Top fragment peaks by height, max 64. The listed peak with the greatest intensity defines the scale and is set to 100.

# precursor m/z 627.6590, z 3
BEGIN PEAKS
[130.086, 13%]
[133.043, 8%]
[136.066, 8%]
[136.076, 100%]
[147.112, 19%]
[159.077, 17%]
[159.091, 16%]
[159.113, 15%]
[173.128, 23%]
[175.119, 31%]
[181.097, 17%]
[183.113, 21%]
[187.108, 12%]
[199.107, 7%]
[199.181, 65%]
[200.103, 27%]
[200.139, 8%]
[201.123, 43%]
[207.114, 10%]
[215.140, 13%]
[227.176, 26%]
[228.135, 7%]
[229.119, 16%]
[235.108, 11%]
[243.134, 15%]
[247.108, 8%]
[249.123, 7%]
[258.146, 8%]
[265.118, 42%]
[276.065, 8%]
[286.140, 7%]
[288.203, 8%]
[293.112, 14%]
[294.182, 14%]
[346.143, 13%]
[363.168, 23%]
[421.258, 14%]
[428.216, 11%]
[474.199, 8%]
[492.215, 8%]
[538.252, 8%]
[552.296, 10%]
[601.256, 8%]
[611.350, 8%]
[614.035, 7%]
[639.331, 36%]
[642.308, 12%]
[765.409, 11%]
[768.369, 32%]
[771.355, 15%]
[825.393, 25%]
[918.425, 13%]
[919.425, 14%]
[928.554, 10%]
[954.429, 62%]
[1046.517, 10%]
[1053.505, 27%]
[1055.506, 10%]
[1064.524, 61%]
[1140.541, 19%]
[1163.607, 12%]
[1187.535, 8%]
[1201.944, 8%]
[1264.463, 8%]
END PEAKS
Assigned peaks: y1 at 147.112 | y2 at 294.182 | y4 at 538.252 | y6 at 765.409 | y9 at 1064.524 | y10 at 1163.607 | b2 at 227.176 | y1-17 at 130.086 | y9-18 at 1046.517 | a2 at 199.181 | int(YAQ) at 363.168 | int(PSDK) at 428.216 | int(PSDKVD) at 642.308 | imm(Y) at 136.076
Leading candidate: LLEYAQVPSDKVDEFK (prob. 0.90)
Modified residues: none
Calculated mass: 1879.9567 Da
Precursor error: -0.8 ppm
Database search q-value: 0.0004
Protein: UTP--glucose-1-phosphate uridylyltransferase (RRG08_054334, A0AAE1B431)
Taxon: Elysia crispata
Stretches of unproven order: E3-Q6, P8-D10, K11-V12, D13-E14

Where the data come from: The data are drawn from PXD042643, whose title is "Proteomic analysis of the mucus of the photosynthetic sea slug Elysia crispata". The analysed material came from Elysia crispata. Conditions of this sample: material: mucus; time: adult. Digestion of the proteins employed trypsin. The peptide ions were fragmented by HCD; the mass spectrometer was Q Exactive.